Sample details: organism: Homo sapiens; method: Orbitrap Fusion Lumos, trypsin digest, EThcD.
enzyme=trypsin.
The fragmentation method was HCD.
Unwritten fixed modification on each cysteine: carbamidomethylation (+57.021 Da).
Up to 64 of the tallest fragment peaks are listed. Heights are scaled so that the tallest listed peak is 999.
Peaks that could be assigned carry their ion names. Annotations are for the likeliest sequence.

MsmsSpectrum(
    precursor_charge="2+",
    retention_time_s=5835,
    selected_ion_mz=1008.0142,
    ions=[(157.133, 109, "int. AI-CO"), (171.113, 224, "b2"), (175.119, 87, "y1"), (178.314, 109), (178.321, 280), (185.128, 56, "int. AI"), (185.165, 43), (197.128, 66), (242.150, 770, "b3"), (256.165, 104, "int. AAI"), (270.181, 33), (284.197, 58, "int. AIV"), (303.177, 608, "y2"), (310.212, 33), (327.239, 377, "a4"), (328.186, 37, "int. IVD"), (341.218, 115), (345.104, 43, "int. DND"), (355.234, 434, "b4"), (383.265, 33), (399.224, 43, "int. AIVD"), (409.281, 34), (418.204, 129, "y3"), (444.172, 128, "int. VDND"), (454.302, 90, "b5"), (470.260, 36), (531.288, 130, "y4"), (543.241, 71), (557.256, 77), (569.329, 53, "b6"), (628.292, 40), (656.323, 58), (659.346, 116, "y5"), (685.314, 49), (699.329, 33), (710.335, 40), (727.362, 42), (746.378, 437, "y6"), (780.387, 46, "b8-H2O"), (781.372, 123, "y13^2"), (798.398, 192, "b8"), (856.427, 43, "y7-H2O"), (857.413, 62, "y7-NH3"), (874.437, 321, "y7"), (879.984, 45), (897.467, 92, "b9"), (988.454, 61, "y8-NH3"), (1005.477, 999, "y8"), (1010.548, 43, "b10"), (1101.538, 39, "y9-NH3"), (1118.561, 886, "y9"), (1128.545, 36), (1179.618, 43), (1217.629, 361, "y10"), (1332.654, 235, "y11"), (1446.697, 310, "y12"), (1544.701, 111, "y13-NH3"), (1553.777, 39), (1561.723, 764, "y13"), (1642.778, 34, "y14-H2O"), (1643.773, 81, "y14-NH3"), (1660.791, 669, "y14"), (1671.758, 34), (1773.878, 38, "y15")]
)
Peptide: VAAIVDNDVIMQSQLDQR, probability 0.99
Mods: none
Chemical formula: C84H143N25O30S
Error: -0.7 ppm
Precursor neutral mass: 2014.014 Da
Residues the ladder does not order: V1-A2